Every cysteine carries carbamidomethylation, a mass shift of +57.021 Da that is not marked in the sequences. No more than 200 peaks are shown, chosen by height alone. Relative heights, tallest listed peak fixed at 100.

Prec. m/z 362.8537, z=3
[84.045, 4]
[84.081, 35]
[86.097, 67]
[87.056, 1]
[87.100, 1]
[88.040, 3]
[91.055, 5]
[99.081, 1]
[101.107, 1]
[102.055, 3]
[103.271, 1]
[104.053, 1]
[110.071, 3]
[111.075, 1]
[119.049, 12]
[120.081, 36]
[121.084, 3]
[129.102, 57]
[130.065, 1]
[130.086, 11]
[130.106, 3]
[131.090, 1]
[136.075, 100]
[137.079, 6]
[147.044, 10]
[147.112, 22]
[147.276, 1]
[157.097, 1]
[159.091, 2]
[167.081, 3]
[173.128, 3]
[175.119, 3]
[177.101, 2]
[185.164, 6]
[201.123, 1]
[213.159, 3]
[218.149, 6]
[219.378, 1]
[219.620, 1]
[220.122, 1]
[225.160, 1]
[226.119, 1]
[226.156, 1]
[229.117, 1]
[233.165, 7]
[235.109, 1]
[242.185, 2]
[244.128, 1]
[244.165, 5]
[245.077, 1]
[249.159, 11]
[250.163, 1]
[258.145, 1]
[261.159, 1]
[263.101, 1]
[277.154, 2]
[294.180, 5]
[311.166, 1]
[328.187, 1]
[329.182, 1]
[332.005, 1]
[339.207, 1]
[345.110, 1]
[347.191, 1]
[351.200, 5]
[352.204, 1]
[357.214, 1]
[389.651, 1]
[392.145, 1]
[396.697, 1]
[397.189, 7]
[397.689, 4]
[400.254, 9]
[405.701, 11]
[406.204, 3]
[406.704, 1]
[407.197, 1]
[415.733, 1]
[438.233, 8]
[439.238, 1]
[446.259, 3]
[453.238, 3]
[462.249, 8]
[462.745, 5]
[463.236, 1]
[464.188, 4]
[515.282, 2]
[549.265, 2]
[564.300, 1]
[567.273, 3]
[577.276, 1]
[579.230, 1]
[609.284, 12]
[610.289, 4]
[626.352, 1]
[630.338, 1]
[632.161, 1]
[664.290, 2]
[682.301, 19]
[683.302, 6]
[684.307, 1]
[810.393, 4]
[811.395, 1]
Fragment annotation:
| m/z | ion |
|---|---|
| 147.112 | y1 +K |
| 294.180 | y2 +F |
| 351.200 | y3 +G |
| 438.233 | y4 +S |
| 219.620 | y4++ |
| 567.273 | y5 +E |
| 682.301 | y6 +D |
| 810.393 | y7 +K |
| 405.701 | y7++ |
| 462.249 | y8++ +L |
| 277.154 | b2 +YL |
| 397.189 | b7++ |
| 129.102 | y1-H2O |
| 130.086 | y1-NH3 |
| 549.265 | y5-H2O |
| 664.290 | y6-H2O |
| 396.697 | y7-H2O++ |
| 453.238 | y8-H2O++ |
| 249.159 | a2 |
| 242.185 | int LK |
| 244.128 | int KD |
| 245.077 | int DE |
| 357.214 | int LKD |
| 84.045 | E-H2O immonium |
| 84.081 | K-NH3 immonium |
| 86.097 | L/I immonium |
| 88.040 | D immonium |
| 101.107 | K immonium |
| 102.055 | E immonium |
| 120.081 | F immonium |
| 136.075 | Y immonium |
| 87.100 | L/I immonium 13C |
| 121.084 | F immonium 13C |
| 130.106 | y1-H2O 13C |
| 131.090 | y1-NH3 13C |
| 137.079 | Y immonium 13C |
| 250.163 | a2 13C |
| 352.204 | y3 13C |
| 397.689 | b7++ 13C |
| 406.204 | y7++ 13C |
| 406.704 | y7++ 13C2 |
| 439.238 | y4 13C |
| 683.302 | y6 13C |
| 684.307 | y6 13C2 |
| 811.395 | y7 13C |
Proposed sequence: YLKDESGFK (confidence 0.99)
Mods: none
Elemental formula: C50H75N11O16
Precursor error: -0.1 ppm
Intensity explained: 77%
Organism: Homo sapiens
Measured neutral mass: 1085.539 Da
Stretches of unproven order: none

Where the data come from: Taxon: Homo sapiens. Recorded for this sample: strain: K562; treatment: none (nuclear proteome); extract: nuclear extract, FASP digest; method: label-free, SAX fractionation; fraction: SAX pH 5. Digest: trypsin. Fragmented using HCD.